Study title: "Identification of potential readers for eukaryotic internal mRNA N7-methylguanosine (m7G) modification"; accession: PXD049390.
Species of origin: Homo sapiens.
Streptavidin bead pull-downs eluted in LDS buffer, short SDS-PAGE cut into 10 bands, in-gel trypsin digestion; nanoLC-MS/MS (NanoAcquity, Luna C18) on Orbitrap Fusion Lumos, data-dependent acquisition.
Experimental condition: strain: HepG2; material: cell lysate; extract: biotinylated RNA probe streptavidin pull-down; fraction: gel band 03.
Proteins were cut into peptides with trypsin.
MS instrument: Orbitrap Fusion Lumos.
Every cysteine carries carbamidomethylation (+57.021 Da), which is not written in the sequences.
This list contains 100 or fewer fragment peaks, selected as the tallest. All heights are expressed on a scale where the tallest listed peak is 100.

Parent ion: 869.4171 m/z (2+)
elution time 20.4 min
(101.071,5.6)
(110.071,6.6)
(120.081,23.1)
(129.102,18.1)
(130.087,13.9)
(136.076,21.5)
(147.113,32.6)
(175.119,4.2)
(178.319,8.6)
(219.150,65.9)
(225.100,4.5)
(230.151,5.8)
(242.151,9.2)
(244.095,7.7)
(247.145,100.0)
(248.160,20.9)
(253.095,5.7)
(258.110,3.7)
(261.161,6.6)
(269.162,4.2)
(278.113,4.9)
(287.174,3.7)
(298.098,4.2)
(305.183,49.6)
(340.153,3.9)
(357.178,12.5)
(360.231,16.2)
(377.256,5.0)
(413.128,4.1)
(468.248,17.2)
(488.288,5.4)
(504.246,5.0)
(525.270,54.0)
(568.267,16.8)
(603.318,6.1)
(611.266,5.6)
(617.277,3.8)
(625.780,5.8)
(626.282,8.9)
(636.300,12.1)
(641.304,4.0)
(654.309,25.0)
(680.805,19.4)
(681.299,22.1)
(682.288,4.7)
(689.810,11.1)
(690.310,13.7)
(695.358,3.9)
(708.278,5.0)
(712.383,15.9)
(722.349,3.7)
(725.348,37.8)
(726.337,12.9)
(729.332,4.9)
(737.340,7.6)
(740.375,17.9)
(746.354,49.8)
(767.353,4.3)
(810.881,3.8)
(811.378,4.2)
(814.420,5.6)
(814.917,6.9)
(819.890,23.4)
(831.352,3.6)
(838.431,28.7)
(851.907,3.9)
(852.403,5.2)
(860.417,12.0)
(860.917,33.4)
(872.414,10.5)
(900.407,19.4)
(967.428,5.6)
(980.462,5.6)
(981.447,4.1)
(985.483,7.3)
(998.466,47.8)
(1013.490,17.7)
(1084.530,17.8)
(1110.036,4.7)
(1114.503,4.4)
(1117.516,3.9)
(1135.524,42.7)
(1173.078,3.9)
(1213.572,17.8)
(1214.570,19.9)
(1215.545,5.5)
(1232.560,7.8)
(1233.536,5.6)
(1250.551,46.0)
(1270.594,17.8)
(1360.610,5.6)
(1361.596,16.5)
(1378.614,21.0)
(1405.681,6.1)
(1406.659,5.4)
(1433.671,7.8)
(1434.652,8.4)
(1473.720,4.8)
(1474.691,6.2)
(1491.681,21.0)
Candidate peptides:
1. VFLQDHCLAEGYGTK, probability 0.99
Mods: only the fixed ones; Elemental formula: C77H116N20O24S; Error: +0.3 ppm; Share of listed intensity explained: 87%; Backbone bonds with an ion: 14 of 14; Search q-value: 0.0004; Precursor neutral mass: 1736.820 Da; Residues whose order the peaks leave open: none
Ion assignments: 247.15 [b(2)+], 219.15 [a(2)+], 525.27 [y(5)+], 746.35 [y(13)++], 305.18 [y(3)+], 998.47 [y(9)+], 1250.55 [y(11)+], 1135.52 [y(10)+], 725.35 [y(7)+], 860.92 [precursor-NH3++], 147.11 [y(1)+], 838.43 [y(8)+], 654.31 [y(6)+], 819.89 [y(14)++], 120.08 [imm. F], 681.30 [y(12)-NH3++], 136.08 [imm. Y], 1378.61 [y(12)+], 1491.68 [y(13)+], 248.16 [y(2)+], 1214.57 [b(10)+ iso1], 680.81 [y(12)-H2O++], 900.41 [b(7)+], 129.10 [y(1)-H2O+], 740.38 [b(6)+], 1270.59 [b(11)+], 1084.53 [b(9)+], 1213.57 [b(10)+], 1013.49 [b(8)+], 468.25 [y(4)+], 568.27 [y(10)++], 1361.60 [y(12)-NH3+], 360.23 [b(3)+], 712.38 [a(6)+], 130.09 [y(1)-NH3+], 690.31 [y(12)++ iso1], 357.18 [int. LQD], 636.30 [y(6)-H2O+], 860.42 [precursor-H2O++], 689.81 [y(12)++], 872.41 [a(7)+], 242.15 [int. LQ], 626.28 [y(11)++ iso1], 1433.67 [b(12)+], 244.10 [int. QD], 261.16 [int. FL], 110.07 [imm. H], 603.32 [b(5)+], 625.78 [y(11)++], 230.15 [y(2)-H2O+], 253.10 [int. DH], 101.07 [imm. Q], 1360.61 [y(12)-H2O+], 980.46 [y(9)-H2O+], 1233.54 [y(11)-NH3+], 488.29 [b(4)+], 504.25 [int. FLQD], 278.11 [int. GYG], 225.10 [int. DH-CO], 811.38 [y(14)-NH3++], 298.10 [int. HC], 981.45 [y(9)-NH3+], 413.13 [int. DHC], 1117.52 [y(10)-H2O+], 810.88 [y(14)-H2O++], 287.17 [y(3)-H2O+], 258.11 [int. AEG]